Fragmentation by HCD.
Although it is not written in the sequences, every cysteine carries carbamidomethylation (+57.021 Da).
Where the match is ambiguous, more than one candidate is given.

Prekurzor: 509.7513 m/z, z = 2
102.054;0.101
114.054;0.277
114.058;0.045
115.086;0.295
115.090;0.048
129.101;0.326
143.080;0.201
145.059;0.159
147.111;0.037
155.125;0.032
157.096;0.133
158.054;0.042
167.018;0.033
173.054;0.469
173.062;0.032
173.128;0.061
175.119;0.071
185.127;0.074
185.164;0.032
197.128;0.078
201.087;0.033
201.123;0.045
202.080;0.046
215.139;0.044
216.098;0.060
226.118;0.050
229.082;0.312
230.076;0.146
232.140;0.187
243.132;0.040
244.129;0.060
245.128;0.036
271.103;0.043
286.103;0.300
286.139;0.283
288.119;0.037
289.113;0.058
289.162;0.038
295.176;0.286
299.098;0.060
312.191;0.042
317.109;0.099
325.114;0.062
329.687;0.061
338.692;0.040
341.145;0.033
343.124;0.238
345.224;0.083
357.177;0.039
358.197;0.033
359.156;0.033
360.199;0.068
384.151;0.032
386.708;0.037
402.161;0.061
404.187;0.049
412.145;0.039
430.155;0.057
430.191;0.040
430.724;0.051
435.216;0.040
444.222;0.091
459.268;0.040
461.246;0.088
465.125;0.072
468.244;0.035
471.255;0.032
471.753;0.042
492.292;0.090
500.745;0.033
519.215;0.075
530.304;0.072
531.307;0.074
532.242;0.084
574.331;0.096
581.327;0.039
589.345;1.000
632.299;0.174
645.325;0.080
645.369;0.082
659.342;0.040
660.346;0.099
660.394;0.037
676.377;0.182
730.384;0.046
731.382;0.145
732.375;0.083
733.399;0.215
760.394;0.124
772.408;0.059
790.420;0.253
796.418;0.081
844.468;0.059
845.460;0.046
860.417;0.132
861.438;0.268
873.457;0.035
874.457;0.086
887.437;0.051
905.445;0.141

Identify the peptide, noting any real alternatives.
1. [+42.0106]-ADGGSPFLGR: 0.99

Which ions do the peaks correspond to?
175.119: y1; 232.140: y2; 345.224: y3; 492.292: y4; 589.345: y5; 295.176: y5++; 676.377: y6; 338.692: y6++; 733.399: y7; 790.420: y8; 905.445: y9; 114.054: b1; 229.082: b2; 286.103: b3; 343.124: b4; 430.155: b5; 329.687: y6-H2O++; 358.197: y7-H2O++; 772.408: y8-H2O; 386.708: y8-H2O++; 887.437: y9-H2O; 444.222: y9-H2O++; 325.114: b4-H2O; 412.145: b5-H2O; 201.087: a2; 402.161: a5; 500.745: p-H2O++; 145.059: int. GS; 173.054: int. DG; 202.080: int. GGS; 230.076: int. DGG; 245.128: int. PF; 317.109: int. DGGS

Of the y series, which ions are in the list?
y1, y2, y3, y4, y5, y6, y7, y8 and y9.

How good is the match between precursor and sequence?
Calculation gives m/z 509.7513, hence an error of +0.1 ppm.

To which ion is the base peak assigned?
The signal at m/z 589.345 corresponds to y5, namely the last 5 residues (PFLGR), charge 1+.

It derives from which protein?
Vinexin (SORBS3, O60504), residues 344 to 353.